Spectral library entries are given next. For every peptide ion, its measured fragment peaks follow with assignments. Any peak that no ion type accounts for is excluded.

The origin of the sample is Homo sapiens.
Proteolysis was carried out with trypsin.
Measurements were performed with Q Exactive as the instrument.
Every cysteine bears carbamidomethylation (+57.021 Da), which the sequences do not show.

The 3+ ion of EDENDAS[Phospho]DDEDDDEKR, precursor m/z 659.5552
175.119 709 y1
227.066 715 b2-H2O
245.077 279 b2
303.215 237 y2
432.255 332 y3
511.205 286 y8++
547.281 243 y4
603.230 999 y10-H3PO4++
662.309 321 y5
696.266 369 y12-H3PO4++
777.339 360 y6
866.786 223 y14++
906.380 403 y7
1021.412 324 y8
Certainty: 99%